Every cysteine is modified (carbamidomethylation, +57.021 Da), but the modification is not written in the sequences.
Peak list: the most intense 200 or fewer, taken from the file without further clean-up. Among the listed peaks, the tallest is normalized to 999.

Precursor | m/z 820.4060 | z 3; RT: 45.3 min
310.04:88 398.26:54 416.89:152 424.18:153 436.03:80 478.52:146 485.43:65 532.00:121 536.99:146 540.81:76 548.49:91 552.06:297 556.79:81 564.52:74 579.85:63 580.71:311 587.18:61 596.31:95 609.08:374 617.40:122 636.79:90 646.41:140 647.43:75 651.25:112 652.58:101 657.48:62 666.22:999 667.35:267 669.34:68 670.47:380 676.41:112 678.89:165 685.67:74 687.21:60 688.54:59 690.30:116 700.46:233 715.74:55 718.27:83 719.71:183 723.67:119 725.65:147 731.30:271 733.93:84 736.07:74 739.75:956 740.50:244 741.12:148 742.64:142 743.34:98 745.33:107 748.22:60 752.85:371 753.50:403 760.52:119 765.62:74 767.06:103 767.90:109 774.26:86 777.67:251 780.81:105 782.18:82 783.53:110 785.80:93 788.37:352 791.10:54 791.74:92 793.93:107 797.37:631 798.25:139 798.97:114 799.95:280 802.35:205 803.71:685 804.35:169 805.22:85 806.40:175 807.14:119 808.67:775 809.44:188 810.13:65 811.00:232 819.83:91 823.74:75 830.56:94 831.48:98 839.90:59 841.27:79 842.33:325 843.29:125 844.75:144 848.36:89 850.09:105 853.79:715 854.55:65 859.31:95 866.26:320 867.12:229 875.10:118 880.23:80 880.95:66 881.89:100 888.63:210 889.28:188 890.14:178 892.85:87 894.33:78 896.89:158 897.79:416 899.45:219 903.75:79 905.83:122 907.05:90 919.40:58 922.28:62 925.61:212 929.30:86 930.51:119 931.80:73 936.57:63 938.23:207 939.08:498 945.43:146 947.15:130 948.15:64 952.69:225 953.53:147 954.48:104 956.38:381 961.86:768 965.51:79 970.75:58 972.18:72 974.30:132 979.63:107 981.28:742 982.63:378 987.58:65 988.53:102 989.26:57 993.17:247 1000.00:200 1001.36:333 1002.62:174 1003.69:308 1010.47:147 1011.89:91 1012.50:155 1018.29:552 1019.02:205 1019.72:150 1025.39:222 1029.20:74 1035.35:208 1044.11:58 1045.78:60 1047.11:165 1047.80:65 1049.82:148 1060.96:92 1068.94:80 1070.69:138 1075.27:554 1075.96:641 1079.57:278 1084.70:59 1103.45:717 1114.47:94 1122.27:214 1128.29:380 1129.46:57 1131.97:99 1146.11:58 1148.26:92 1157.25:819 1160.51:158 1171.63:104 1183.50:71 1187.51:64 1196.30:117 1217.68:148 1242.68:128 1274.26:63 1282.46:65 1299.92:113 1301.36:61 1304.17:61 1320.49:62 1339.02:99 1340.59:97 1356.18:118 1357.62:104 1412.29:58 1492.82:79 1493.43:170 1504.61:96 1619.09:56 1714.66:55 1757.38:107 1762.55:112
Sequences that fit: {"RPGVFGEVGGFGGNFDLSELNYK": "99%"}
Modifications: none; Formula: C112H163N29O34; Monoisotopic mass: 2458.1917 Da; Mass error: +1.8 ppm; Share of listed intensity explained: 36%; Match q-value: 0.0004; Measured neutral mass: 2458.196 Da
Peak annotations: 310.04 = y2; 424.18 = y3; 666.22 = y5; 866.26 = y7; 981.28 = y8; 1128.29 = y9; 678.89 = y12++; 752.85 = y13++; 780.81 = y14++; 1025.39 = y19++; 842.33 = b8; 899.45 = b9; 956.38 = b10; 1160.51 = b12; 580.71 = b12++; 609.08 = b13++; 739.75 = b15++; 797.37 = b16++; 853.79 = b17++; 897.79 = b18++; 961.86 = b19++; 1018.29 = b20++; 1075.96 = b21++; 1157.25 = b22++; 848.36 = y7-H2O; 1282.46 = y11-NH3; 788.37 = b16-H2O++; 743.34 = b7 or y13-H2O++; 1103.45 = b11 or y21++; 667.35 = y5 iso1; 843.29 = b8 iso1; 867.12 = y7 iso1; 1129.46 = y9 iso1

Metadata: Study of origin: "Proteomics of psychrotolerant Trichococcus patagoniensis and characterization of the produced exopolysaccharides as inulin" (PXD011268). Sample source (organism): Trichococcus patagoniensis. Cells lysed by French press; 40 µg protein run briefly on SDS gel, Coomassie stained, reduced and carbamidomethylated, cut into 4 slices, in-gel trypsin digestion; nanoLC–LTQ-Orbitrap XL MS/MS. Enzymatic digestion was performed using trypsin. Fragmentation = CID. Fragment masses are of low resolution, good to about 0.5 m/z.